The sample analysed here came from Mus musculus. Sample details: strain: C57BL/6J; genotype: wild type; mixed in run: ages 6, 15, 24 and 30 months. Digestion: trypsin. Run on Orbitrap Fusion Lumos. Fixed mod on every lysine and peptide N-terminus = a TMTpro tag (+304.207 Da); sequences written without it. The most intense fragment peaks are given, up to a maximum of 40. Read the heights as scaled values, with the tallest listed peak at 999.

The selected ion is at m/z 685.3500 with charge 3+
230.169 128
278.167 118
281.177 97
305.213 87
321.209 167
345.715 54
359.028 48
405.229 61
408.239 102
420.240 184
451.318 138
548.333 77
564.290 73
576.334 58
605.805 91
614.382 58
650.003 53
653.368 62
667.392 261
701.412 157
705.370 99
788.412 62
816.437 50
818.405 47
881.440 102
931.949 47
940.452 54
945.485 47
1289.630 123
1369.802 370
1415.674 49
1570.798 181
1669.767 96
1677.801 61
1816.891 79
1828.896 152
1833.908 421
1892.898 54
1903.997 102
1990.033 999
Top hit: DGVEM(+15.99)TREDSYK - almost certain
Chemical formula: C74[13C]14H142N18[15N]4O31S; Calculated mass: 2053.0283 Da; Bonds covered: 8 of 11; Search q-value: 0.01
Peak identities: cleaved tag = 305.213, b1+ = 420.240, y1+ = 451.318, a3+ = 548.333, b3+ = 576.334, y2+ = 614.382, y3+ = 701.412, b4+ = 705.370, b5-CH4SO+ = 788.412, y4+ = 816.437, y5+ = 945.485, b9-CH4SO+ = 1289.630, y11-CH4SO+ = 1570.798